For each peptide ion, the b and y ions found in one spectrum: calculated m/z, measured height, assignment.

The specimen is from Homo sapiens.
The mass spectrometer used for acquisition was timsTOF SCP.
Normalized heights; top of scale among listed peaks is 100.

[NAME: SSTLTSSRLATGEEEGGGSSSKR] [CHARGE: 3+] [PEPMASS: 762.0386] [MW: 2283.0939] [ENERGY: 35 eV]
       mz Rel. Int.     label
-----------------------------
  276.119       100        b3
  311.169        51    y6(2+)
  490.251        55        b5
  561.755        46   y11(2+)
  564.310        46        y5
  581.807        63   b12(2+)
  590.265        61   y12(2+)
  640.789        41   y13(2+)
  646.328        35   b13(2+)
  678.353        47        y7
  732.850        59   y15(2+)
  735.374        71        y8
  864.417        49        y9
  897.932        76   y18(2+)
  933.500        17        b9
  948.456        43   y19(2+)
  993.460        36       y10
 1004.998        40   y20(2+)
$$$$

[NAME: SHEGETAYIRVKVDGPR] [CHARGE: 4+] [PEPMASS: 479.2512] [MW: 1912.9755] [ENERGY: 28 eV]
       mz Rel. Int.     label
-----------------------------
  225.098        68        b2
  329.193        81        y3
  354.141       100        b3
  444.220        96        y4
  543.289        58        y5
  601.854        20   y10(2+)
  637.372        81   y11(2+)
  687.896        87   y12(2+)
  752.418        71   y13(2+)
  780.928        74   y14(2+)
  875.353        21        b8
$$$$

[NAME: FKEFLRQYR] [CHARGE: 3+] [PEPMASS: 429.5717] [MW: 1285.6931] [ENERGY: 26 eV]
       mz Rel. Int.     label
-----------------------------
  338.182        22        y2
  368.217        44    y5(2+)
  405.213        14        b3
  441.751       100    y6(2+)
  466.241        70        y3
  506.272        86    y7(2+)
  570.320        63    y8(2+)
  882.494        23        y6
$$$$

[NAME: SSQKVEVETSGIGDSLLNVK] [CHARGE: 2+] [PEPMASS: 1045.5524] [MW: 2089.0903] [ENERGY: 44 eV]
       mz Rel. Int.     label
-----------------------------
  303.130        92        b3
  431.225        90        b4
  530.293        49        b5
  659.336        47        b6
  673.424       100        y6
  758.404        47        b7
  788.451        37        y7
  845.473        69        y8
  887.447        43        b8
 1015.578        94       y10
$$$$

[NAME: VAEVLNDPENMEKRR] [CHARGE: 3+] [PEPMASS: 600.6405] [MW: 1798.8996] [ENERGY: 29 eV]
       mz Rel. Int.     label
-----------------------------
  300.155        88        b3
  399.224        46        b4
  530.272        80    y8(2+)
  587.785        92    y9(2+)
  644.807        66   y10(2+)
  701.349        96   y11(2+)
  750.883        70   y12(2+)
  815.404       100   y13(2+)
  833.441        68        y6
  850.923        57   y14(2+)
$$$$

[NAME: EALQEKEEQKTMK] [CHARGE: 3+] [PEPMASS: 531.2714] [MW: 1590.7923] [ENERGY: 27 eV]
       mz Rel. Int.     label
-----------------------------
  278.153        28        y2
  314.171        16        b3
  379.201        50        y3
  442.230        17        b4
  447.223        41    y7(2+)
  479.230        12    b8(2+)
  507.296        76        y4
  511.271       100    y8(2+)
  575.792        49    y9(2+)
  635.354         6        y5
  639.822        41   y10(2+)
  696.364        52   y11(2+)
  731.882        35   y12(2+)
  764.397        30        y6
  828.410        32        b7
  893.440        18        y7
 1021.535         6        y8
 1150.577        20        y9
$$$$

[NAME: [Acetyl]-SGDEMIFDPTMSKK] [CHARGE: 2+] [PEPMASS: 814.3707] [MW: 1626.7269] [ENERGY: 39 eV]
       mz Rel. Int.     label
-----------------------------
  275.208        58        y2
  302.098        74        b3
  362.240        33        y3
  431.141       100        b4
  493.280        32        y4
  562.181        50        b5
  675.265         6        b6
  691.381        44        y6
  806.408        50        y7
  953.476         5        y8
 1066.560        43        y9
 1197.601        32       y10
$$$$

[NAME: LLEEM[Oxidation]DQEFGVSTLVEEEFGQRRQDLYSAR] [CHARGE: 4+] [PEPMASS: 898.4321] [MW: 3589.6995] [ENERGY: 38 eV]
       mz Rel. Int.     label
-----------------------------
  227.175        58        b2
  356.218       100        b3
  485.261        40        b4
  609.336        50        y5
  632.296        36        b5
  724.362        20        y6
 1004.424        10        b8
 1099.053        55   y18(2+)
 1294.149        24   y22(2+)
$$$$

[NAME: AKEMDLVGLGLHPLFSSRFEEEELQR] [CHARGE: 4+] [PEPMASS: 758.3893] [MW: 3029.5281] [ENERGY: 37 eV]
       mz Rel. Int.     label
-----------------------------
  288.128       100    b5(2+)
  329.182        38        b3
  416.262        65        y3
  460.222        22        b4
  540.254        36    y8(2+)
  545.304         8        y4
  564.310        28   b11(2+)
  575.249        63        b5
  674.347        38        y5
  688.333        44        b6
  778.871        26   y12(2+)
  787.402        49        b7
  835.413        61   y13(2+)
  883.939        45   y14(2+)
  898.474        66   b17(2+)
  932.432        67        y7
  952.469        68   y15(2+)
 1009.010        77   y16(2+)
 1037.521        20   y17(2+)
 1094.063        62   y18(2+)
 1122.574        59   y19(2+)
 1127.613        32       b11
$$$$